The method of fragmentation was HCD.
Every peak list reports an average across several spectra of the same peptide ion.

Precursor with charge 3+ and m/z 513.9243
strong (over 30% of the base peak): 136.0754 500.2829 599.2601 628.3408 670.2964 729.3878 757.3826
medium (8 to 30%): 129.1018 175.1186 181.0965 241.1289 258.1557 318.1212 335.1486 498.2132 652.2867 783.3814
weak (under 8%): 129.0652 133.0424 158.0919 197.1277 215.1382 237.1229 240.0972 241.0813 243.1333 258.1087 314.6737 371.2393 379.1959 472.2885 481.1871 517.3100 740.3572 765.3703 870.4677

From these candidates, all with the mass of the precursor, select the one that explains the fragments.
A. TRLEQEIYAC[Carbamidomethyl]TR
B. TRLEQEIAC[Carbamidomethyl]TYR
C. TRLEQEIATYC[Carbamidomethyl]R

C, that is, TRLEQEIATYC[Carbamidomethyl]R.

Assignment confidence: 99%
Explained peaks:
133.04,immonium C(cam)
136.08,immonium Y
158.09,y1-NH3
175.12,y1
215.14,internal LE-CO
240.10,internal EQ-H2O
241.13,b2-NH3
243.13,internal LE
258.11,internal EQ
258.16,b2
314.67,b5++
318.12,y2-NH3
335.15,y2
371.24,b3
379.20,b6++
472.29,a4
481.19,y3-NH3
498.21,y3
500.28,b4
599.26,y4
628.34,b5
652.29,y5-H2O
670.30,y5
729.39,a6
740.36,b6-NH3
757.38,b6
765.37,y6-H2O
783.38,y6
870.47,b7